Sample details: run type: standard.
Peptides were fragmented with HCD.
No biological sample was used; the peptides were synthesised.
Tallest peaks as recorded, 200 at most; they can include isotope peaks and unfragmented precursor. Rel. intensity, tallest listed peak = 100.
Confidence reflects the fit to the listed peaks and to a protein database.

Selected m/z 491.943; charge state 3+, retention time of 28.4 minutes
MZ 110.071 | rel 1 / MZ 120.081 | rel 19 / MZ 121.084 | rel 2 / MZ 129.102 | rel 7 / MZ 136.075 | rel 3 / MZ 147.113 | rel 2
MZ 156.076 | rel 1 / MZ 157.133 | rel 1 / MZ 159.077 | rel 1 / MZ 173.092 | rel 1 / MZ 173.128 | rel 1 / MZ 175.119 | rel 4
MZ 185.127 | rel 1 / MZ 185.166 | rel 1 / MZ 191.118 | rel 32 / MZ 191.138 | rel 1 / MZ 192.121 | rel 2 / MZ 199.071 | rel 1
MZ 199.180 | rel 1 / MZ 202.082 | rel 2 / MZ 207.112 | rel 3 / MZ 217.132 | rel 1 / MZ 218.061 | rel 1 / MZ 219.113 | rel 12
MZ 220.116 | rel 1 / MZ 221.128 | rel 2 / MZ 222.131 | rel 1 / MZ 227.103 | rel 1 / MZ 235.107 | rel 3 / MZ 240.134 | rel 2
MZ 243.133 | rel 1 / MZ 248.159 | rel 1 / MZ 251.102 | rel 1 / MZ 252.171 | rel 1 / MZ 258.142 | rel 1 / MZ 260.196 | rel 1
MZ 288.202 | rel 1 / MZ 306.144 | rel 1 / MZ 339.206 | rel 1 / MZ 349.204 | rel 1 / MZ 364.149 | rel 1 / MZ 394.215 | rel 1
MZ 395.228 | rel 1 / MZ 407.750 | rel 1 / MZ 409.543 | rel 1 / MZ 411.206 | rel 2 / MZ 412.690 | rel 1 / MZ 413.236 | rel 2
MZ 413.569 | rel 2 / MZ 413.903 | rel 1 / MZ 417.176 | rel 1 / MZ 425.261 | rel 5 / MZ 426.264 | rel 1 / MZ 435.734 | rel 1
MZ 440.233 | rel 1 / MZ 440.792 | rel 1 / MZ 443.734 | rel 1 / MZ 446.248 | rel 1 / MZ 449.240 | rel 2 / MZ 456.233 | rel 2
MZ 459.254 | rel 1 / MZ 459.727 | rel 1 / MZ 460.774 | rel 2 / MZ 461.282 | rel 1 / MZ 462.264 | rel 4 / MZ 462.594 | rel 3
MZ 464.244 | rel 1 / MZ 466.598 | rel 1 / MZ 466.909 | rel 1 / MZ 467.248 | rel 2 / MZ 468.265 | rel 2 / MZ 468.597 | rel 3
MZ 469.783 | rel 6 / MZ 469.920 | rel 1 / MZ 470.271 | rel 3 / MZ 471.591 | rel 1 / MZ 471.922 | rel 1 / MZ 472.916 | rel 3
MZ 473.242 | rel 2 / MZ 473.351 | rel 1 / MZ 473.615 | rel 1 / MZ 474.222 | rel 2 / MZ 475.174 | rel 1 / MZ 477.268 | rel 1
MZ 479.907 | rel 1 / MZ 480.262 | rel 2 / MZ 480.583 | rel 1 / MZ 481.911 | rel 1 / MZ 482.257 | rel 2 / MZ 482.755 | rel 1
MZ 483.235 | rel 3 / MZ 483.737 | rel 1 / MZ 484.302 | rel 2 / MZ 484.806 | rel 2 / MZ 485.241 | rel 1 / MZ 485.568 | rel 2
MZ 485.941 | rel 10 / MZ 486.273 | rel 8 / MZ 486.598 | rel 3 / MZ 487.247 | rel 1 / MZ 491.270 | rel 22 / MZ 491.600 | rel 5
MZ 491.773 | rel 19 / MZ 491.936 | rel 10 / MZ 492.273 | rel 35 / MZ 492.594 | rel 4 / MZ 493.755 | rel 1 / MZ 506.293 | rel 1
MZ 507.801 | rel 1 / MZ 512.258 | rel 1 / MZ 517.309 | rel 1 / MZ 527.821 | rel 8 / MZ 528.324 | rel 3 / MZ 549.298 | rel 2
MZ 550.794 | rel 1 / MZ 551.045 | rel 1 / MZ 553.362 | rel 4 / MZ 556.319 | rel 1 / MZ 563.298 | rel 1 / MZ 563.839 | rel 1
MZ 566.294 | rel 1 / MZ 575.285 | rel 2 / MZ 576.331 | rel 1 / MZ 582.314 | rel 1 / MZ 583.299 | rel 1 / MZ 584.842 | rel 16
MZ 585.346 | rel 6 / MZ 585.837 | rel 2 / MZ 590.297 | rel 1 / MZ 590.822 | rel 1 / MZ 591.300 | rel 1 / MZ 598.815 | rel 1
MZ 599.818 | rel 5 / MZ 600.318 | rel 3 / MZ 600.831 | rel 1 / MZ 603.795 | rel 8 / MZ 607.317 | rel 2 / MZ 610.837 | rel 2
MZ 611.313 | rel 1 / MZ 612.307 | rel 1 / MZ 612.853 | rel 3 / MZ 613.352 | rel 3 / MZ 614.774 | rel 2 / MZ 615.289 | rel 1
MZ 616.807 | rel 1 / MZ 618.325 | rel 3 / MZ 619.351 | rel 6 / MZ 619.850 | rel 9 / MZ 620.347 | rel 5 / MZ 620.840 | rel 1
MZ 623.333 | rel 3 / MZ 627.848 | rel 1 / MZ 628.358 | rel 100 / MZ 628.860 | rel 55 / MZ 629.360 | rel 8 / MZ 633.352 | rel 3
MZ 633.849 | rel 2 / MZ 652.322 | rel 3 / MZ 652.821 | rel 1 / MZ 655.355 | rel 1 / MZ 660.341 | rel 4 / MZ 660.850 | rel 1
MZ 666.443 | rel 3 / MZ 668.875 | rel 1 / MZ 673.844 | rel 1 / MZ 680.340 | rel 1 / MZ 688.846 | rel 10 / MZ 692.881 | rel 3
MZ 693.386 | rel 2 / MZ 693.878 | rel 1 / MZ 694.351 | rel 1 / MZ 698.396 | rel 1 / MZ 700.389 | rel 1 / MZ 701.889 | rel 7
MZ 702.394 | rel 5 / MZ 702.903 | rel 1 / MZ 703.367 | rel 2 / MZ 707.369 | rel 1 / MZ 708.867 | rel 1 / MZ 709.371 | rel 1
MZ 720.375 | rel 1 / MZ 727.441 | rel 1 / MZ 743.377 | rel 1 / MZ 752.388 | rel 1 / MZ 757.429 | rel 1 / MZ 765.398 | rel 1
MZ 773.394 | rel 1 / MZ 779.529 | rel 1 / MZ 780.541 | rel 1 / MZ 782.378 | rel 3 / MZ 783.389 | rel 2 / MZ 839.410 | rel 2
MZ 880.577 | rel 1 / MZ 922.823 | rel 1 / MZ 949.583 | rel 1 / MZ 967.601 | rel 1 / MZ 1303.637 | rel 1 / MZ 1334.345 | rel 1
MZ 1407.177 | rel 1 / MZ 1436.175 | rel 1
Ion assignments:
- 110.071: imm. H
- 120.081: imm. F
- 121.084: imm. F 13C
- 175.119: y1
- 191.118: a2
- 192.121: a2 13C
- 202.082: internal SN
- 207.112: internal FS-CO
- 219.113: b2
- 220.116: b2 13C
- 235.107: internal FS
- 288.202: y2
- 306.144: b3
- 425.261: y3
- 426.264: y3 13C
- 440.792: y7^2
- 468.265: y12^3
- 468.597: y12^3 13C
- 484.302: y8^2
- 484.806: y8^2 13C
- 485.941: precursor-H2O^3
- 486.273: precursor-H2O^3 13C
- 527.821: y9^2
- 528.324: y9^2 13C
- 553.362: y4
- 576.331: y10-NH3^2
- 584.842: y10^2
- 585.346: y10^2 13C
- 619.351: y11-H2O^2
- 619.850: y11-NH3^2
- 620.347: y11-NH3^2 13C
- 628.358: y11^2
- 628.860: y11^2 13C
- 629.360: y11^2 13C2
- 666.443: y5
- 692.881: y12-H2O^2
- 693.386: y12-H2O^2 13C
- 701.889: y12^2
- 702.394: y12^2 13C
- 779.529: y6
- 880.577: y7
- 949.583: y8-H2O
- 967.601: y8
Assignment: AFSNSSTLIKHLR (99%)
Modifications: none
Theoretical neutral mass: 1472.8100 Da
Intensity explained: 53%
Bond coverage: 12 of 12
Measured neutral mass: 1472.807 Da
Order not shown by the fragments: none